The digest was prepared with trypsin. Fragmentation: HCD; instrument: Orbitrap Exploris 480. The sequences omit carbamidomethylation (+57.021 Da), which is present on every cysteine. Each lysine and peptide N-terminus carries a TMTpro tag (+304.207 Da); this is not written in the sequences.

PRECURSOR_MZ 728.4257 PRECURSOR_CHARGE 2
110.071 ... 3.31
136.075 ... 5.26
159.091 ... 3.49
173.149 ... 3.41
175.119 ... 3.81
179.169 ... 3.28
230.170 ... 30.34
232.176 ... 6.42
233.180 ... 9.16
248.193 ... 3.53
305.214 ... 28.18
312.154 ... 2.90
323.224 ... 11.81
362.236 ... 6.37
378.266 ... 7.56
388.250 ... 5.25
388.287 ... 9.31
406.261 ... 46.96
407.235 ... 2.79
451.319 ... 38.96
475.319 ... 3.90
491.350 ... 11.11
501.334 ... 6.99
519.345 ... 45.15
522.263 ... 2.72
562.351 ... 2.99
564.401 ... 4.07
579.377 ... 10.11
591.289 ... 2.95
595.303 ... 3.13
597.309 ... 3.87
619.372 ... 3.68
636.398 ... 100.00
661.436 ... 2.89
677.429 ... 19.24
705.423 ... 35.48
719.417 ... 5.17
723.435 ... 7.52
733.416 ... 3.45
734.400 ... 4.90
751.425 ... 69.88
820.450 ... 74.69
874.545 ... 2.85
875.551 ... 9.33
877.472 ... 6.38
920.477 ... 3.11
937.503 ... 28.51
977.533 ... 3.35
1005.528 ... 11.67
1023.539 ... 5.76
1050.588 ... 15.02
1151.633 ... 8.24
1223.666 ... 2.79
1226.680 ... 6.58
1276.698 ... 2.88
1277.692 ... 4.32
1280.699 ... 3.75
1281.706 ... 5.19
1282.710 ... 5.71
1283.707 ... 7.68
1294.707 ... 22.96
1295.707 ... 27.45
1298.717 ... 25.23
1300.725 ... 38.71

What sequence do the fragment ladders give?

The precursor, m/z 728.4257 with charge state 2+, has neutral mass 1454.837 Da.

y series, C-terminal residue first, counted from water plus a proton (19.018):
y1 451.319: +432.301 = K(+304.21)
y2 579.377: +128.058 = Q
y3 636.398: +57.021 = G
y4 751.425: +115.027 = perhaps D
y5 937.503: +186.078 = W
y6 1050.588: +113.085 = L/I
Mass difference, last y ion to MH+: 405.26 = T with the terminal +304.21

b series, reading in from the N-terminus, initial value a proton (1.007):
b1 406.261: +405.254 = T with the terminal +304.21
b2 519.345: +113.084 = L/I
b3 705.423: +186.078 = W
b4 820.450: +115.027 = perhaps D
b5 877.472: +57.022 = G
b6 1005.528: +128.056 = Q
Difference between MH+ less water and the last b ion: 432.31 = K(+304.21)

That gives TLW(115.027 Da)GQK; these steps do not settle the rest. Read L as L or I.

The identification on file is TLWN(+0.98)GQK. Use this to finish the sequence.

- N(+0.98): calculated 115.027, observed 115.027
Its calculated mass is 1454.838 Da, and the precursor gives 1454.837.

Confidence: almost certain
Fragment matches:
* 159.091 = imm W
* 305.214 = tag ion
* 378.266 = a1
* 406.261 = b1
* 451.319 = y1
* 491.350 = a2
* 501.334 = b2-H2O
* 519.345 = b2
* 562.351 = y2-NH3
* 579.377 = y2
* 619.372 = y3-NH3
* 636.398 = y3
* 677.429 = a3
* 705.423 = b3
* 719.417 = prec-H2O^2+
* 733.416 = y4-H2O
* 734.400 = y4-NH3
* 751.425 = y4
* 820.450 = b4
* 877.472 = b5
* 920.477 = y5-NH3
* 937.503 = y5
* 977.533 = a6
* 1005.528 = b6
* 1050.588 = y6